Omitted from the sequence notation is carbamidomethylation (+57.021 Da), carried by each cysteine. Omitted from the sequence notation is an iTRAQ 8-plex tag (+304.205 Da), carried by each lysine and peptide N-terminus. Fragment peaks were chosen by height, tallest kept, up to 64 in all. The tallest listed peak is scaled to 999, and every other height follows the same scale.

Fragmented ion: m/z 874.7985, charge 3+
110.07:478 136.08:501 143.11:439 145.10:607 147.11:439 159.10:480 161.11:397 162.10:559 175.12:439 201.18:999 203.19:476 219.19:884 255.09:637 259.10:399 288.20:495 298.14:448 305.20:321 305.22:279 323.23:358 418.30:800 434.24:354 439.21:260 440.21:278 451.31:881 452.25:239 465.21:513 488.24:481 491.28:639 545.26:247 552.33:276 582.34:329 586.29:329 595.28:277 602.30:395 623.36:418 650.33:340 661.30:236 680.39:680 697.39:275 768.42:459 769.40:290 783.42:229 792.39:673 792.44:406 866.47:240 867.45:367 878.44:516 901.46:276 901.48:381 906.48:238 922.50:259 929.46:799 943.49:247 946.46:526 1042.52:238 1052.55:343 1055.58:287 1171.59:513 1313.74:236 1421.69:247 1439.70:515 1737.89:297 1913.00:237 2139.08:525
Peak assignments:
451.31 y1 +K
697.39 y3 +DM
768.42 y4 +A
434.24 y5 2+ +V
1052.55 y7 +GQ
491.28 b1 +W
792.39 b3 +WD
929.46 b4 +H
1042.52 b5 +L
1171.59 b6 +E
586.29 b6 2+
650.33 b7 2+ +Q
878.44 b12 2+
1439.70 b9-H2O
1737.89 b12-H2O
901.46 a4
110.07 immonium H
Candidates:
1. WWDHLEQGTLGQVADMK: 99%
Elemental formula: C104[13C]14H180N30[15N]2O33S; Calculated mass: 2621.3522 Da; Error: +8.2 ppm; Intensity explained: 29%; Cleavages seen: 11 of 16; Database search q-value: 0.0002; Residues the ladder does not order: W2-D3, G8-L10, G11-Q12, D15-M16

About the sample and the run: The sample was obtained from Arachis hypogaea. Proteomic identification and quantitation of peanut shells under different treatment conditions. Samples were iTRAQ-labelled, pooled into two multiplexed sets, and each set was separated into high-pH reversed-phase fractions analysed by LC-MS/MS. Recorded for this sample: run type: fraction series; material: shell; extract: high-pH reversed-phase peptide fraction; itraq channels: mixed treatment conditions. Proteins were digested with trypsin. Data were collected on TripleTOF 5600.